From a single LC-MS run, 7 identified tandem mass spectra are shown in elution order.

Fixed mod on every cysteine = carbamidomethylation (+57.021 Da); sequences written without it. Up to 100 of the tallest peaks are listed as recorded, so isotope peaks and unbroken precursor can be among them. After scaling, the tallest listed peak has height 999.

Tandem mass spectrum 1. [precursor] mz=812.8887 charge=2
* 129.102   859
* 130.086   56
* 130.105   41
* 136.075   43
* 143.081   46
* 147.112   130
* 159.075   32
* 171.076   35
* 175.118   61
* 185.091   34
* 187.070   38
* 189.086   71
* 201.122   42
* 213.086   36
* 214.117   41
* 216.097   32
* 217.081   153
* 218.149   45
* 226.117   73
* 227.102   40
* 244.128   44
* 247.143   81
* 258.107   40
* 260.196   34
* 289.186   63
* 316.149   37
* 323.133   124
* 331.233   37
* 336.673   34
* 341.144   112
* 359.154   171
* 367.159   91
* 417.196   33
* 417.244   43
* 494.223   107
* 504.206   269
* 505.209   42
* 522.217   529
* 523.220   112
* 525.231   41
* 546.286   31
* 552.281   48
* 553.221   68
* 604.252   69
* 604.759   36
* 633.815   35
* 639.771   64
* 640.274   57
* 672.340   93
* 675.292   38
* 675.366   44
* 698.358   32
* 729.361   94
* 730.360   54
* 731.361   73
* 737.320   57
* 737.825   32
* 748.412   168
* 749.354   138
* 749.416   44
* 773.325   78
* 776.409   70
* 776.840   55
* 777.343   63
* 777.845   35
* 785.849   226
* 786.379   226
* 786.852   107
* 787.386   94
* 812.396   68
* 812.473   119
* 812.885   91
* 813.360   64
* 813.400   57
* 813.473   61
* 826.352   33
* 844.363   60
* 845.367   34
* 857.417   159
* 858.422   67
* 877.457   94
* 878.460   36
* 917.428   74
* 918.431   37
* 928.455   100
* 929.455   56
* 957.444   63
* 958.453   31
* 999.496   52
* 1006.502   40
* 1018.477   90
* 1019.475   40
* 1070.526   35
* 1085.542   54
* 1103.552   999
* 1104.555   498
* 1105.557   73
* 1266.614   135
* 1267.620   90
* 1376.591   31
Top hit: DDKYPETTGTADAIK (firm)
Theoretical neutral mass: 1623.7628 Da
Organism: Sparus aurata
Measured neutral mass: 1623.763 Da
Peak labels: 129.10 y_1-18, 130.09 y_1-17, 130.11 y_1-18 iso1, 136.08 Imm-Y, 147.11 y_1, 258.11 int. ADA, 260.20 y_2, 331.23 y_3, 341.14 b_3-18, 359.15 b_3, 494.22 a_4, 504.21 b_4-18, 505.21 b_4-18 iso1, 522.22 b_4, 523.22 b_4 iso1, 552.28 y_11^2+, 633.82 y_12^2+, 675.37 y_7, 776.41 y_8, 812.89 p^2+, 877.46 y_9, 878.46 y_9 iso1, 1006.50 y_10, 1085.54 y_11-18, 1103.55 y_11, 1104.56 y_11 iso1, 1105.56 y_11 iso2, 1266.61 y_12, 1267.62 y_12 iso1

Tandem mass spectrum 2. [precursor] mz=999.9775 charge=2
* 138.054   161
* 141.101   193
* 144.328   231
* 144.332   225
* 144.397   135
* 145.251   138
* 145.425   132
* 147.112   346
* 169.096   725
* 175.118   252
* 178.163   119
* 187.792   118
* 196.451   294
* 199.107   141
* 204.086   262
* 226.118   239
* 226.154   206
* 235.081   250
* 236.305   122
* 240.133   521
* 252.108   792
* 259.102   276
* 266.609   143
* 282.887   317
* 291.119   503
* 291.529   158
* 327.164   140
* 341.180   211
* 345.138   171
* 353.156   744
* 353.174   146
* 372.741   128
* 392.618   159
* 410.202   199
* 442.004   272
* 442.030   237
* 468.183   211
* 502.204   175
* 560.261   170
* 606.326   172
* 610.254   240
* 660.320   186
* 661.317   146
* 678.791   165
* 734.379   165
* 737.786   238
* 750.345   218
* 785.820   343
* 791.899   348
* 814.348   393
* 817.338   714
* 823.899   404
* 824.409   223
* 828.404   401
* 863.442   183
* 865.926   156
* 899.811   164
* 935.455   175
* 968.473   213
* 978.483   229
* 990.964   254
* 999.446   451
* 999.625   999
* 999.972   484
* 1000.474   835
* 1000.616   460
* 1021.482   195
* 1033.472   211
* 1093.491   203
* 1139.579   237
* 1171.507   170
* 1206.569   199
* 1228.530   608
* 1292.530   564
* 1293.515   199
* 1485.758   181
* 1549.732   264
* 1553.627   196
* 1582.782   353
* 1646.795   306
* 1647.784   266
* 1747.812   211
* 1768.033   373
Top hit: HNTPPM[+15.9949]VLDDELTASSQK (good)
Theoretical neutral mass: 1997.9364 Da
Organism: Sparus aurata
Measured neutral mass: 1997.940 Da
Peak labels: 147.11 y_1, 235.08 b_2-17, 252.11 b_2, 353.16 b_3, 410.20 int. NTPP, 791.90 y_15-64^2+, 823.90 y_15^2+, 863.44 y_8, 978.48 y_9, 990.96 p-18^2+, 999.97 p^2+, 1000.47 p^2+ iso1, 1021.48 b_9, 1093.49 y_10, 1206.57 y_11, 1549.73 y_14, 1582.78 y_15-64, 1646.80 y_15, 1747.81 y_16

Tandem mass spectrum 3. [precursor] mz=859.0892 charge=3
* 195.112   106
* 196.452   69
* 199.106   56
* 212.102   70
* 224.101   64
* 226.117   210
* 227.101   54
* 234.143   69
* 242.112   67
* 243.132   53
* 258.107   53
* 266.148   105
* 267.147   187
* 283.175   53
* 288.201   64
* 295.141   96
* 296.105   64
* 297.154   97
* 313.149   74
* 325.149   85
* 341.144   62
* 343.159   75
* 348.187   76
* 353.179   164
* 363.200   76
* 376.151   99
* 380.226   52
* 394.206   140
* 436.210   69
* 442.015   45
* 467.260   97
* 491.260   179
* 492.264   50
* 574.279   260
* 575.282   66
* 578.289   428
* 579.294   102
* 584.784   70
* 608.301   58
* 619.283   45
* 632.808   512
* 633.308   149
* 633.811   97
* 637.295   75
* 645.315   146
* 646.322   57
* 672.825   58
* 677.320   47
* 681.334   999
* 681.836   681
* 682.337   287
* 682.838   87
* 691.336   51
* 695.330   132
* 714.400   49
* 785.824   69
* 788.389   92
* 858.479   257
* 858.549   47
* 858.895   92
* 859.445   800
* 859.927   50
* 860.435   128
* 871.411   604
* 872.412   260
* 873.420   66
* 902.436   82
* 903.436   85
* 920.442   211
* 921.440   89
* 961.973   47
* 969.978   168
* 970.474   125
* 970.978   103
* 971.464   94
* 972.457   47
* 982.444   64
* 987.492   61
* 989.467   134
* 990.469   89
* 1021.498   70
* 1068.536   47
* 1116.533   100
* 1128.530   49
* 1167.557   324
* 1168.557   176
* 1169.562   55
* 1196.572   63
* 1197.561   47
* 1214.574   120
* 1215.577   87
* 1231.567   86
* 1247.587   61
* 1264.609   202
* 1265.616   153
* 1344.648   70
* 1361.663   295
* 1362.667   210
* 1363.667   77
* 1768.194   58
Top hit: FFPGSTPPASPQPPPAQPEAPENSK (firm)
Theoretical neutral mass: 2574.2391 Da
Organism: Sparus aurata
Measured neutral mass: 2574.246 Da
Peak labels: 195.11 int. PP, 199.11 int. TP, 224.10 int. PGS-18, 226.12 int. PQ, 227.10 int. PE, 234.14 y_2, 242.11 int. PGS, 266.15 int. PPA, 267.15 a_2, 295.14 b_2, 297.15 int. PAQ, 313.15 int. SPQ, 341.14 int. PEN, 343.16 int. PGST, 348.19 y_3, 353.18 int. PPAS, 363.20 int. PPPA, 394.21 int. PPAQ, 436.21 y_8^2+, 491.26 int. PPPAQ, 492.26 int. PPPAQ iso1, 574.28 y_5, 575.28 y_5 iso1, 578.29 int. PPASPQ, 579.29 int. PPASPQ iso1, 619.28 b_6-18, 632.81 y_12^2+, 633.31 y_12^2+ iso1, 633.81 y_12^2+ iso2, 637.30 b_6, 645.32 y_6, 646.32 y_6 iso1, 672.83 y_13-17^2+, 681.33 y_13^2+, 681.84 y_13^2+ iso1, 682.34 y_13^2+ iso2, 682.84 y_13^2+ iso3, 871.41 y_8, 872.41 y_8 iso1, 873.42 y_8 iso2, 902.44 b_9, 903.44 b_9 iso1, 969.98 y_19^2+, 970.47 y_19^2+ iso1, 970.98 y_19^2+ iso2, 971.46 b_10-18, 982.44 y_9-17, 989.47 b_10, 990.47 b_10 iso1, 1167.56 y_11, 1168.56 y_11 iso1, 1169.56 y_11 iso2, 1196.57 b_12-18, 1197.56 b_12-17, 1214.57 b_12, 1215.58 b_12 iso1, 1247.59 y_12-17, 1264.61 y_12, 1265.62 y_12 iso1, 1344.65 y_13-17, 1361.66 y_13, 1362.67 y_13 iso1, 1363.67 y_13 iso2

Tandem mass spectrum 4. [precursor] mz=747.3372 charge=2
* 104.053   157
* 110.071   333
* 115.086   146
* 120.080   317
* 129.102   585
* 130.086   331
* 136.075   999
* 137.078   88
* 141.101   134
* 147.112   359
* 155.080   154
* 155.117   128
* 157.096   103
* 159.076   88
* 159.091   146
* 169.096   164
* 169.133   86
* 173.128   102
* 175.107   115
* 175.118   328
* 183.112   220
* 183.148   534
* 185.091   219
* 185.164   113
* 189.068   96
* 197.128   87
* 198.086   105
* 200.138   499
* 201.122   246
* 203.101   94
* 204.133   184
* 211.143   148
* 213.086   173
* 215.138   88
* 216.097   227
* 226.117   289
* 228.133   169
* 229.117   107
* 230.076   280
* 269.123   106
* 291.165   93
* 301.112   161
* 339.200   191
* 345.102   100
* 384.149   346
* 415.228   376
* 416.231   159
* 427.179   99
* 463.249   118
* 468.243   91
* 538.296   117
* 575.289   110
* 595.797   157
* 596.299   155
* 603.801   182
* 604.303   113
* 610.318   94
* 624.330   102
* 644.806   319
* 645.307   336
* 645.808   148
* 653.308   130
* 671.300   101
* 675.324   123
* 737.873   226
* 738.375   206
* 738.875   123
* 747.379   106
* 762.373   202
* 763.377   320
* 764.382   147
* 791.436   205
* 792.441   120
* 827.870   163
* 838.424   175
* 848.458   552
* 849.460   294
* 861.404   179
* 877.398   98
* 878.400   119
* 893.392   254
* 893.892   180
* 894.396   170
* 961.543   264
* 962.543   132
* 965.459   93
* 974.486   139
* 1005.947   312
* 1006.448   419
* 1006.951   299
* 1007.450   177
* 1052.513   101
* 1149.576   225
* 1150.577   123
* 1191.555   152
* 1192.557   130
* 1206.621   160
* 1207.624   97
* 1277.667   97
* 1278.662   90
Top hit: DNDPDVDLFATSGK (good)
Theoretical neutral mass: 1492.6682 Da
Organism: Sparus aurata
Measured neutral mass: 1492.660 Da
Peak labels: 120.08 Imm-F, 129.10 y_1-18, 130.09 y_1-17, 147.11 y_1, 204.13 y_2, 230.08 b_2, 291.17 y_3, 345.10 b_3, 463.25 y_5, 575.29 y_11^2+, 610.32 y_6, 838.42 y_8, 1052.51 y_10, 1149.58 y_11, 1150.58 y_11 iso1
Probable co-eluting peptide: QSAGGMLGPGVYLSR [z=2] - 175.12 y_1, 216.10 b_2, 538.30 y_4, 791.44 y_7, 848.46 y_8, 961.54 y_9, 1206.62 y_12, 1277.67 y_13

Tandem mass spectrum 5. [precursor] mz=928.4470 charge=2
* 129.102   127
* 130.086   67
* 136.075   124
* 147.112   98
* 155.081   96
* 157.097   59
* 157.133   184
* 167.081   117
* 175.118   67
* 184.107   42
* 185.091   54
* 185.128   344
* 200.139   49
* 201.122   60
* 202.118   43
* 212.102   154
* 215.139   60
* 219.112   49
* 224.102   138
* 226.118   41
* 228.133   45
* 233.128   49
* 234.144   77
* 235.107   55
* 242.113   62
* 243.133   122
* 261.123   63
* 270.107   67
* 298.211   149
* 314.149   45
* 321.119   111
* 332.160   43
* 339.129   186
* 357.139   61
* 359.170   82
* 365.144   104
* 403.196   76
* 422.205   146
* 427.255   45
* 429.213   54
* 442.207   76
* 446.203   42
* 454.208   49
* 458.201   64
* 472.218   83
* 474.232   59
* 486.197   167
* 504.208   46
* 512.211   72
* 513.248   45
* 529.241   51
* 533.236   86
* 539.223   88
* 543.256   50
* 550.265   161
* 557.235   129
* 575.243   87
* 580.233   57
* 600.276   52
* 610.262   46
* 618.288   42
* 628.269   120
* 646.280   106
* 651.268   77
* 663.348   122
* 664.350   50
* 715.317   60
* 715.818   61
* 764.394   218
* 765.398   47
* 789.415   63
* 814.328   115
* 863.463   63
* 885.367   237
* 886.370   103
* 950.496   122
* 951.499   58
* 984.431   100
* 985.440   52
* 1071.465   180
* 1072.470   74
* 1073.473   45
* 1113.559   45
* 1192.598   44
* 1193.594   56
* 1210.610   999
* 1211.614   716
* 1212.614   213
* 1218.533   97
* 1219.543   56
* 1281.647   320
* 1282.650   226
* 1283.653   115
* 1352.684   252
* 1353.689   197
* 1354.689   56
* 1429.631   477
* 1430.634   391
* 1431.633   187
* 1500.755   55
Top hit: DGPSFAAPYSVTLQGMSK (firm)
Theoretical neutral mass: 1854.8822 Da
Organism: Sparus aurata
Measured neutral mass: 1854.879 Da
Peak labels: 129.10 y_1-18, 130.09 y_1-17, 136.08 Imm-Y, 147.11 y_1, 155.08 int. GP, 157.10 int. PS-28, 167.08 int. PS-18, 185.09 int. PS, 201.12 int. VT, 215.14 int. TL, 219.11 int. FA, 233.13 int. PY-28, 234.14 y_2, 235.11 int. SF, 242.11 a_3, 261.12 int. PY, 270.11 b_3, 314.15 int. PSF-18, 332.16 int. PSF, 339.13 b_4-18, 357.14 b_4, 403.20 int. PSFA, 422.21 y_4, 474.23 int. PSFAA, 486.20 b_5-18, 504.21 b_5, 533.24 y_5-17, 550.27 y_5, 557.24 b_6-18, 575.24 b_6, 618.29 a_7, 628.27 b_7-18, 646.28 b_7, 663.35 y_6, 664.35 y_6 iso1, 764.39 y_7, 765.40 y_7 iso1, 863.46 y_8, 950.50 y_9, 951.50 y_9 iso1, 1113.56 y_10, 1192.60 y_11-18, 1193.59 y_11-17, 1210.61 y_11, 1211.61 y_11 iso1, 1212.61 y_11 iso2, 1281.65 y_12, 1282.65 y_12 iso1, 1283.65 y_12 iso2, 1352.68 y_13, 1353.69 y_13 iso1, 1354.69 y_13 iso2

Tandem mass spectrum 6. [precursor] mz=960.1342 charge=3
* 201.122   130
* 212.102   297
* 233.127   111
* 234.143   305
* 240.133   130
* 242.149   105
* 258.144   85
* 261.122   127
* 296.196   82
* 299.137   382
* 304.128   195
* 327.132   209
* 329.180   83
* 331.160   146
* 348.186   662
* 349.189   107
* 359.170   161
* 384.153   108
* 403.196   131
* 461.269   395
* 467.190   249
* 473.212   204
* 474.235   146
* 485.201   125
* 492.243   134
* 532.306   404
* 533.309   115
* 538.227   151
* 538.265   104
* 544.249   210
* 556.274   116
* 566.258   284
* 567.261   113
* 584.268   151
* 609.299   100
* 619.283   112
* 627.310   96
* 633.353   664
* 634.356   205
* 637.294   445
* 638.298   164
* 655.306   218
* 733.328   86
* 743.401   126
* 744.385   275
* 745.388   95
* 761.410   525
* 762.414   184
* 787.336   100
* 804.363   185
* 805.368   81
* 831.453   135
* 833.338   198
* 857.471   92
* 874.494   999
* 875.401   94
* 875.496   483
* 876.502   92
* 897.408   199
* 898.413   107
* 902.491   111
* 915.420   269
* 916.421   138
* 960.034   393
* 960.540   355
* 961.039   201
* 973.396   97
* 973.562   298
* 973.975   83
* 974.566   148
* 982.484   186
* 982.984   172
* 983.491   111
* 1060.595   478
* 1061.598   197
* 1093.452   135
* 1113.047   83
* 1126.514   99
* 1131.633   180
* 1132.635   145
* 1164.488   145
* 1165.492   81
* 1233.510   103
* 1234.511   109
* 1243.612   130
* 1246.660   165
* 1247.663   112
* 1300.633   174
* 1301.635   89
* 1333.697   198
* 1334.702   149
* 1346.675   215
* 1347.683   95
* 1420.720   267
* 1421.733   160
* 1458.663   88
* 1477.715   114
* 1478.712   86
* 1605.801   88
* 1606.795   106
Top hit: YYGTVAPYPNFNASSDASVLQTAINSK (firm)
Theoretical neutral mass: 2877.3821 Da
Organism: Sparus aurata
Measured neutral mass: 2877.381 Da
Peak labels: 201.12 int. TV, 212.10 int. PN, 233.13 int. PY-28, 234.14 y_2, 242.15 int. LQ, 258.14 y_5-17^2+, 261.12 int. PY, 299.14 a_2, 327.13 b_2, 329.18 int. GTVA, 331.16 y_3-17, 348.19 y_3, 349.19 y_3 iso1, 359.17 int. PNF, 384.15 b_3, 461.27 y_4, 467.19 b_4-18, 473.21 int. PNFN, 485.20 b_4, 532.31 y_5, 533.31 y_5 iso1, 544.25 int. PNFNA, 556.27 a_5, 566.26 b_5-18, 567.26 b_5-18 iso1, 584.27 b_5, 619.28 int. PYPNF, 627.31 a_6, 633.35 y_6, 634.36 y_6 iso1, 637.29 b_6-18, 638.30 b_6-18 iso1, 655.31 b_6, 733.33 int. PYPNFN, 743.40 y_7-18, 744.39 y_7-17, 745.39 y_7-17 iso1, 761.41 y_7, 762.41 y_7 iso1, 857.47 y_8-17, 874.49 y_8, 875.50 y_8 iso1, 876.50 y_8 iso2, 897.41 b_8-18, 898.41 b_8-18 iso1, 915.42 b_8, 916.42 b_8 iso1, 973.56 y_9, 973.98 y_19-17^2+, 974.57 y_9 iso1, 982.48 y_19^2+, 982.98 y_19^2+ iso1, 983.49 y_19^2+ iso2, 1060.60 y_10, 1061.60 y_10 iso1, 1126.51 b_10, 1131.63 y_11, 1132.64 y_11 iso1, 1246.66 y_12, 1247.66 y_12 iso1, 1333.70 y_13, 1334.70 y_13 iso1, 1420.72 y_14, 1421.73 y_14 iso1, 1458.66 b_13, 1605.80 y_16, 1606.80 y_16 iso1

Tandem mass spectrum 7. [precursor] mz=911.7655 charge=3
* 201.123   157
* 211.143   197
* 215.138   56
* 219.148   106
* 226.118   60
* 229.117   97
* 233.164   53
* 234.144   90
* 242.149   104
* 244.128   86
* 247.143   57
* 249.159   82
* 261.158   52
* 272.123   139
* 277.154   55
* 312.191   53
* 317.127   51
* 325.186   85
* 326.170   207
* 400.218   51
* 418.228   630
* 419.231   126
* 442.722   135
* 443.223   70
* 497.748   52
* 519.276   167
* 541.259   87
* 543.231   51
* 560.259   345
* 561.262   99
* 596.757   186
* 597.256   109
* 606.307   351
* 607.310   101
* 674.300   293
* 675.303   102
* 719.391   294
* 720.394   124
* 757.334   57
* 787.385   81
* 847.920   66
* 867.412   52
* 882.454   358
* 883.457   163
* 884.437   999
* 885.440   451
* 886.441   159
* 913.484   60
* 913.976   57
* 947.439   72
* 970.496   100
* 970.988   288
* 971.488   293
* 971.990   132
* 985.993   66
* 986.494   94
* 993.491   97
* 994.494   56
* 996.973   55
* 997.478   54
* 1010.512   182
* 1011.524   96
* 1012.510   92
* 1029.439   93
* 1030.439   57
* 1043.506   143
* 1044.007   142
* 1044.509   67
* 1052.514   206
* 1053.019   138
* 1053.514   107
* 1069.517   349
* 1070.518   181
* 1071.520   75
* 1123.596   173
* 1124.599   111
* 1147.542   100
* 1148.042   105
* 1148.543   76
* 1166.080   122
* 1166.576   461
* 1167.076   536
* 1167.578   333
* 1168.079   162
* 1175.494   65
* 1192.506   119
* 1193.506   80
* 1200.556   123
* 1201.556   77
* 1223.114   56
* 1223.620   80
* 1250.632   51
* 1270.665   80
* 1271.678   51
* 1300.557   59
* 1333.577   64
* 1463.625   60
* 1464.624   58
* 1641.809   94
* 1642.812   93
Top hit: DGVPLDSQSEGTNYFLQYISTPSSK (firm)
Theoretical neutral mass: 2732.2817 Da
Organism: Sparus aurata
Measured neutral mass: 2732.275 Da
Peak labels: 234.14 y_2, 244.13 a_3, 272.12 b_3, 326.17 int. PLD, 400.22 y_4-18, 418.23 y_4, 419.23 y_4 iso1, 519.28 y_5, 541.26 int. PLDSQ, 606.31 y_6, 607.31 y_6 iso1, 719.39 y_7, 720.39 y_7 iso1, 882.45 y_8, 883.46 y_8 iso1, 993.49 y_9-17, 994.49 y_9-17 iso1, 1010.51 y_9, 1011.52 y_9 iso1, 1123.60 y_10, 1124.60 y_10 iso1, 1270.67 y_11, 1271.68 y_11 iso1, 1300.56 b_13, 1463.63 b_14, 1464.62 b_14 iso1

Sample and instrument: The biological source of the sample is Sparus aurata. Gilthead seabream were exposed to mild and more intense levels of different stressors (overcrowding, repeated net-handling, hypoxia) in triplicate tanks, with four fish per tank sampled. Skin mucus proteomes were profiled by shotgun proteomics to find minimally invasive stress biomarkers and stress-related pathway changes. Experimental condition: material: skin mucus; treatment: hypoxia. The digestion used trypsin. Instrument of acquisition: Q Exactive.